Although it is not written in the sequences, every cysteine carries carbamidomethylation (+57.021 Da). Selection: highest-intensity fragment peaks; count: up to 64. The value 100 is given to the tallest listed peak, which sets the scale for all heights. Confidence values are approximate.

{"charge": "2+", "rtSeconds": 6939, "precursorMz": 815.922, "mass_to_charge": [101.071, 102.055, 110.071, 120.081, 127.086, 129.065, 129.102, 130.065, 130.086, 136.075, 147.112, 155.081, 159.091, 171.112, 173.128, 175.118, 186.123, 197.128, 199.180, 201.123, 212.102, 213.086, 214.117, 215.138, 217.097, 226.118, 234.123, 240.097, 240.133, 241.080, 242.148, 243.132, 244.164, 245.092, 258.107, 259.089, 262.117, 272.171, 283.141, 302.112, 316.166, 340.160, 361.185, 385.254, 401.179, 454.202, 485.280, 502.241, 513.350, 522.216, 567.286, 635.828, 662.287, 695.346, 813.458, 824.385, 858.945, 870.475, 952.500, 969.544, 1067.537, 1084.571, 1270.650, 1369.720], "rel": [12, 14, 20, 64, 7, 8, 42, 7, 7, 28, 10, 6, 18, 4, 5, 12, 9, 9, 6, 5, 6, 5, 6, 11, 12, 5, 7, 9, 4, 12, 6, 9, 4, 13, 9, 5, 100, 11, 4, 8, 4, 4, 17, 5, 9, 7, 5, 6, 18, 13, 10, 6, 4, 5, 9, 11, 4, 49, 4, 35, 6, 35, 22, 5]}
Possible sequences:
- FNVWDVGGQDKIRP: 0.99
Modified residues: none; Cleavages seen: 9 of 13; Protein match: ADP-ribosylation factor 6 (ARF6, P62330); Taxon: Homo sapiens; Observed mass: 1629.829 Da
Peak assignments: 262.117 [b(2)], 120.081 [immonium F], 870.475 [y(8)], 1084.571 [y(10)], 969.544 [y(9)], 1270.650 [y(11)], 159.091 [immonium W], 513.350 [y(4)], 361.185 [b(3)], 245.092 [b(2)-NH3], 101.071 [immonium Q], 272.171 [y(2)], 813.458 [y(7)], 401.179 [VWD internal], 186.123 [NV-CO internal], 302.112 [WD internal], 234.123 [a(2)], 635.828 [y(11) 2+], 214.117 [NV internal], 1067.537 [y(10)-NH3], 485.280 [y(9) 2+], 385.254 [y(3)], 1369.720 [y(12)], 662.287 [b(5)]

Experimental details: Biological source: Homo sapiens. The sample: material: peripheral blood mononuclear cells; treatment: inflammatory stimulation plus dexamethasone; extract: cytoplasmic proteins. The technique used to fragment the peptides was HCD.